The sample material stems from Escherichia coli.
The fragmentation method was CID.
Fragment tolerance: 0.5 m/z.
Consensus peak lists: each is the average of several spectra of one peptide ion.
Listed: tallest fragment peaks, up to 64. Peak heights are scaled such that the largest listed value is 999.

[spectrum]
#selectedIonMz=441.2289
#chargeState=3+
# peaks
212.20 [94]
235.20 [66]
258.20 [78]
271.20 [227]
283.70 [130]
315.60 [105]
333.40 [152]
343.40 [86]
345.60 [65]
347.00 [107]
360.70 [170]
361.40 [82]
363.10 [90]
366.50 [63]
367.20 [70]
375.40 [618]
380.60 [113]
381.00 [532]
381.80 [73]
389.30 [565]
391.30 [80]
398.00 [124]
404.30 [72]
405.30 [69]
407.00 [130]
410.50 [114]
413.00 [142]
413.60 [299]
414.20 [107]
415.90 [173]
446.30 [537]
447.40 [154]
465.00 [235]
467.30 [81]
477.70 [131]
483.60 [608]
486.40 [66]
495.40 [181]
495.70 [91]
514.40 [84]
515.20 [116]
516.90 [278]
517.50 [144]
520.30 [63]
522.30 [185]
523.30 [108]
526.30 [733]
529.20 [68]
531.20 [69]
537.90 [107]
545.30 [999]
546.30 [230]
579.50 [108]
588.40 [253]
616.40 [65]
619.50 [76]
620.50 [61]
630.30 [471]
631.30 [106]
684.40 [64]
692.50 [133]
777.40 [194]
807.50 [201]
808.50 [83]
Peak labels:
b4(2+) 258.20
b2 271.20
b5(2+) 315.60
y5(2+) 347.00
b6(2+) 389.30
y6(2+) 404.30
y3 446.30
y3 M+1 447.40
y7(2+) 477.70
b8-H2O(2+) 486.40
b8(2+) 495.40
b4 515.20
y8(2+) 526.30
y4 545.30
y4 M+1 546.30
b9-H2O(2+) 579.50
b9(2+) 588.40
b5 630.30
b5 M+1 631.30
y5 692.50
b6 777.40
y6 807.50
y6 M+1 808.50
Ranking:
- RNPM[Oxidation]DFVLWK (firm)
Formula: C61H92N16O15S | Source protein: Cysteine--tRNA ligase (cysS, P21888) | Location: 176-185 | Organism: Escherichia coli